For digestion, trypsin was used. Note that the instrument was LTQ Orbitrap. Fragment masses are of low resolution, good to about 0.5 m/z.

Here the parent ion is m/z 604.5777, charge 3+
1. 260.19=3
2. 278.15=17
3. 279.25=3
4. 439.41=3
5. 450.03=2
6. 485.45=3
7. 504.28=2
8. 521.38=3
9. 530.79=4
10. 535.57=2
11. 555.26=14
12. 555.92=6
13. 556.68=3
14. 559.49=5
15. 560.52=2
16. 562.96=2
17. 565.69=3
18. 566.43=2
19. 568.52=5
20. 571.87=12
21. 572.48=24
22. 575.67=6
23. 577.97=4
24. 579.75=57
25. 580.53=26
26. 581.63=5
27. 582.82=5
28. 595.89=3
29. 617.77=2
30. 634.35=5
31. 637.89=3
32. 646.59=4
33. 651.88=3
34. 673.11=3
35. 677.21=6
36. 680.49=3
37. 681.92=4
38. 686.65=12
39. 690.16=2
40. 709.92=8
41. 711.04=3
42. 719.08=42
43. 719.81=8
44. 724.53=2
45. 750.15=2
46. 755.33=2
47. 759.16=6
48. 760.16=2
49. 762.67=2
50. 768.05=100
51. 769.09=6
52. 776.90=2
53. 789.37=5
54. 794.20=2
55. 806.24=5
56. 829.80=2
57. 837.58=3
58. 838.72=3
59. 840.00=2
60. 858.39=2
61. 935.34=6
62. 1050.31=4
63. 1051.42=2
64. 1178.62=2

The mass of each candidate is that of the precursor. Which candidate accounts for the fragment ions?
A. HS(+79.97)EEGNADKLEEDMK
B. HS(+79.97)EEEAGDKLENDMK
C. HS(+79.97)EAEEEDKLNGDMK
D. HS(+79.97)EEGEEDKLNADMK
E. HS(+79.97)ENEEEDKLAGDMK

HS(+79.97)ENEEEDKLAGDMK, labeled E. Count of matched b and y ions: 8 for A, 9 for B, 12 for C, 9 for D and 18 for E.

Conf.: 0.99
Matched peaks: 278.15: y2 | 521.38: y5 | 634.35: y6 | 439.41: y8²⁺ | 568.52: y10²⁺ | 677.21: b5 | 806.24: b6 | 935.34: b7 | 1050.31: b8 | 681.92: b11²⁺ | 768.05: b13²⁺ | 260.19: y2-H2O | 719.08: b13-H3PO4²⁺ | 571.87: precursor-H3PO4³⁺ | 1051.42: b8 13C